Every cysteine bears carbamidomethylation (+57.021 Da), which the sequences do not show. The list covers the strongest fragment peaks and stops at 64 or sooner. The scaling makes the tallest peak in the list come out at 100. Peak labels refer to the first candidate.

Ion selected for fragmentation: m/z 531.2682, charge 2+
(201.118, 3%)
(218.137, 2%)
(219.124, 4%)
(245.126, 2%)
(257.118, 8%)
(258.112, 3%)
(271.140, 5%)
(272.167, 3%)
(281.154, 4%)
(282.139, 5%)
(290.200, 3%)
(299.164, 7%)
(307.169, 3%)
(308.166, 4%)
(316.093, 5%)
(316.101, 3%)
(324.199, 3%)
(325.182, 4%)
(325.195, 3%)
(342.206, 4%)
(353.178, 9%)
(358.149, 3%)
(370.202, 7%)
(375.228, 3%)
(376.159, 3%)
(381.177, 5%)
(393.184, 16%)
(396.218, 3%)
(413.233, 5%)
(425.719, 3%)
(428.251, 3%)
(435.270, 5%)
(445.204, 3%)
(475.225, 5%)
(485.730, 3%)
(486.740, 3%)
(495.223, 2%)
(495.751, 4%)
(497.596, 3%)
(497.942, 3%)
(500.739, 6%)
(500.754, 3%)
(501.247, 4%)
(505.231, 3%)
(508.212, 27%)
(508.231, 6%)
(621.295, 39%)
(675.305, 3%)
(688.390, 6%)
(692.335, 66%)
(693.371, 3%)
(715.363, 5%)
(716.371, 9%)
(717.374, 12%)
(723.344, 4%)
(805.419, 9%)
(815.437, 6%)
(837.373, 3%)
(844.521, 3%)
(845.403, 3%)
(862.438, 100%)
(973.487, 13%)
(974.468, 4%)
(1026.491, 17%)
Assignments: 393.184 [y3+ +MSR]; 508.212 [y4+ +D]; 621.295 [y5+ +L]; 692.335 [y6+ +A]; 805.419 [y7+ +L]; 862.438 [y8+ +G]; 495.751 [y9++ +Q]; 257.118 [b3+ +AQG]; 370.202 [b4+ +L]; 245.126 [y2-NH3+]; 376.159 [y3-NH3+]; 675.305 [y6-NH3+]; 845.403 [y8-NH3+]; 486.740 [y9-H2O++]; 353.178 [b4-NH3+]; 413.233 [internal LALD]
Peptide candidates:
#1 AQGLALDMSR (0.99)
Calculated monoisotopic mass: 1060.5335 Da; Precursor error: -11.0 ppm; Intensity explained: 59%; Bonds covered: 7 of 9; Observed mass: 1060.522 Da

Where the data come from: Digestion of the proteins employed trypsin.